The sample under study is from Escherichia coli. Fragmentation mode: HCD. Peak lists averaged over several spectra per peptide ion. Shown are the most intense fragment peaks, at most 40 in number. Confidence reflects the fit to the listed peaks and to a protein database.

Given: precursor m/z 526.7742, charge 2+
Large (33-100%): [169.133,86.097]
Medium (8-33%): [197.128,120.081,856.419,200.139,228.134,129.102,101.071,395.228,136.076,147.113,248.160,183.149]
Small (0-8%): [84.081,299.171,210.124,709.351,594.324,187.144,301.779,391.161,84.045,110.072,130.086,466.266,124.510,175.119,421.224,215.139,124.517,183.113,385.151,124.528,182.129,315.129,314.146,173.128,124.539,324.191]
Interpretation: PVFDQAFTK
Probability correct: 0.99
Competing matches: none found
Elemental formula: C50H73N11O14; Bond coverage: 7 of 8; Taxon: Escherichia coli
Assignments:
ion	m/z
a2	169.133
b2	197.128
imm(F)	120.081
y7	856.419
y1-H2O	129.102
imm(Q)	101.071
y3	395.228
y1	147.113
y2	248.160
imm(K-NH3)	84.081
y6	709.351
y5	594.324
int(FDQ)	391.161
imm(Q-NH3)	84.045
y1-NH3	130.086
y4	466.266
int(DQA)	315.129